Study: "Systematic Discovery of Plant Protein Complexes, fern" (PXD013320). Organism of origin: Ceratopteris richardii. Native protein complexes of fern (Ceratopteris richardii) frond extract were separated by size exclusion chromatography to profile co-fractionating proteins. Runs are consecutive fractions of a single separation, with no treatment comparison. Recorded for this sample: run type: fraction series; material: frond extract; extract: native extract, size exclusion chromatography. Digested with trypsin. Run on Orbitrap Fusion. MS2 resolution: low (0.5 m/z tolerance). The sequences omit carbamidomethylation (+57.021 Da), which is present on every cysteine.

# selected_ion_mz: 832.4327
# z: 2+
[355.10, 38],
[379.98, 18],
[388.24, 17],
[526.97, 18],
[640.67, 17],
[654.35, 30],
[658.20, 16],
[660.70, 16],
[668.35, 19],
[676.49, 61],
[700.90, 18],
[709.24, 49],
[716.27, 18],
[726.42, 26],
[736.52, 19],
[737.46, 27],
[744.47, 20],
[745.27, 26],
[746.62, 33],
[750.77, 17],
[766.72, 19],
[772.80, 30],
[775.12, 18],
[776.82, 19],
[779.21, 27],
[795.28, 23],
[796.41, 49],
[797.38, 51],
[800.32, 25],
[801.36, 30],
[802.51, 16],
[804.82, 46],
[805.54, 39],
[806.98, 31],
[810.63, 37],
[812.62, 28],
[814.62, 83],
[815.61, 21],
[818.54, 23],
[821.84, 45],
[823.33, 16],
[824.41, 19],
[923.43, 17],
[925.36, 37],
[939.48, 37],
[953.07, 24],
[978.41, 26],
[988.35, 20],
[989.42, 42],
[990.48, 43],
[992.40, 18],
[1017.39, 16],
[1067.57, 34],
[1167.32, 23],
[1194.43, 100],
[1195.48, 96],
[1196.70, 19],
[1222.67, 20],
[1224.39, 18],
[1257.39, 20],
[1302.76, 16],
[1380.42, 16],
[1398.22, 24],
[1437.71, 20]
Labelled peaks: y6 654.35 | y9 925.36 | y12 1194.43 | y14 1437.71 | b6 668.35 | b8 810.63 | y10-H2O 978.41 | b10-H2O 992.40 | precursor-H2O^2 823.33
Possible sequences:
1. IINEPTAASLSYGAEK (90%)
PTMs: none
Formula: C73H118N18O26
Calculated mass: 1662.8465 Da
Intensity explained: 16%
Bond coverage: 6 of 15
Taxon: Ceratopteris richardii
Order not shown by the fragments: N3-E4, P5-T6, S9-L10, S11-K16